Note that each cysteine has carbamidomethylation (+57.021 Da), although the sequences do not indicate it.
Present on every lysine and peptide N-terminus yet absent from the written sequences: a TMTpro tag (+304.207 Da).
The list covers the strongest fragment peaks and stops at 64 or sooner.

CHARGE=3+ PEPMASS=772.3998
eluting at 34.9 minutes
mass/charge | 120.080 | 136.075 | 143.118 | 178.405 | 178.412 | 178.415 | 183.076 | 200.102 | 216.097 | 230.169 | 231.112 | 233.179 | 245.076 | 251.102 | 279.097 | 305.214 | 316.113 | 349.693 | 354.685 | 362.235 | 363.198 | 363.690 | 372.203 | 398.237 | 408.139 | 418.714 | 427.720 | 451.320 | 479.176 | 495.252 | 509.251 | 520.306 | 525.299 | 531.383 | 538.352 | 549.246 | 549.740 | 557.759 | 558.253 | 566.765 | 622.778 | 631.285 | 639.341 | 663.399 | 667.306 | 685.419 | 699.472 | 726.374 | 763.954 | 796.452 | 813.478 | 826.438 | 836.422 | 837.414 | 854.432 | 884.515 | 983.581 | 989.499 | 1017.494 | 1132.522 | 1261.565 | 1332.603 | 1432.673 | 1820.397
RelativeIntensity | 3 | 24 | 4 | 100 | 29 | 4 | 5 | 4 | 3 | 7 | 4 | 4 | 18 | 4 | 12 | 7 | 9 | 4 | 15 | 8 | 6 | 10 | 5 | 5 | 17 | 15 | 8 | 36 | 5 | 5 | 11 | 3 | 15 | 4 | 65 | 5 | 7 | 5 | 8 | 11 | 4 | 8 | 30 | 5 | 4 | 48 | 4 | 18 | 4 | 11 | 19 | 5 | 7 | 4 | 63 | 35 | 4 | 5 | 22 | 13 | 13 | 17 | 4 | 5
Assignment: GYNSQYDEAVAQFSK
P(correct): 99%
Mods: only the fixed ones; Chemical formula: C91[13C]14H157N21[15N]4O33; Precursor error: +2.1 ppm; Backbone bonds with an ion: 14 of 14; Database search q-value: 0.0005; Order taken from the database: none
Interpreted peaks: 451.320 (y1) | 538.352 (y2) | 685.419 (y3) | 813.478 (y4) | 884.515 (y5) | 983.581 (y6) | 362.235 (b1) | 525.299 (b2) | 639.341 (b3) | 726.374 (b4) | 854.432 (b5) | 1017.494 (b6) | 1132.522 (b7) | 1261.565 (b8) | 1332.603 (b9) | 796.452 (y4-NH3) | 398.237 (y4-H2O^2+) | 836.422 (b5-H2O) | 826.438 (a5) | 989.499 (a6) | 200.102 (AQ internal) | 216.097 (SQ internal) | 245.076 (DE internal) | 251.102 (YD-CO internal) | 279.097 (YD internal) | 316.113 (DEA internal) | 408.139 (YDE internal) | 479.176 (YDEA internal) | 120.080 (imm(F)) | 136.075 (imm(Y)) | 305.214 (whole tag)

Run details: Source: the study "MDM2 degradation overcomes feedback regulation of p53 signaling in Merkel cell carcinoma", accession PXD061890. The sample was sourced from Homo sapiens. The enzyme used for digestion was trypsin. Instrument: Orbitrap Fusion Lumos (fragmentation by HCD).